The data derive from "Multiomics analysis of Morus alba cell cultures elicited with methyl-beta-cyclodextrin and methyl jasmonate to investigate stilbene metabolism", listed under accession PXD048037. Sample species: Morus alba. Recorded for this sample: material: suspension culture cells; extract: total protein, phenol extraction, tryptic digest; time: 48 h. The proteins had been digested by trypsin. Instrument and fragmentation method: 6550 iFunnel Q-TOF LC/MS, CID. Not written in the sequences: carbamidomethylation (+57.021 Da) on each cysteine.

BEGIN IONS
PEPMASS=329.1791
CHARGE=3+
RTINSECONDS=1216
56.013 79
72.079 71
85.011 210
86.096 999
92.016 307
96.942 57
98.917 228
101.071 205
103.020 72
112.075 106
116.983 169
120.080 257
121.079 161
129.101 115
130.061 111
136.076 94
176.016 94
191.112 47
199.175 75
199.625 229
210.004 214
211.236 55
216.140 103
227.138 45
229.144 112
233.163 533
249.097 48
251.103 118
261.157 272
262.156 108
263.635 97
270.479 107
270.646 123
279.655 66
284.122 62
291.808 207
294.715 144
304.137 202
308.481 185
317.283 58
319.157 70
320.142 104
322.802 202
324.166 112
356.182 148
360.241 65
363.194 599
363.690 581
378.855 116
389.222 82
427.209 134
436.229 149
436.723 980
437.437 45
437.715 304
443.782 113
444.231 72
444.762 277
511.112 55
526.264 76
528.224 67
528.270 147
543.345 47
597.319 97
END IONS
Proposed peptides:
- LFAQHVDR	favoured
Measured neutral mass: 984.515 Da
Assignments: 389.222 y3 | 526.264 y4 | 263.635 y4++ | 363.194 y6++ | 436.723 y7++ | 261.157 b2 | 597.319 b5 | 319.157 y5-NH3++ | 233.163 a2 | 436.229 internal-AQHV | 72.079 immonium V | 86.096 immonium L/I | 101.071 immonium Q | 120.080 immonium F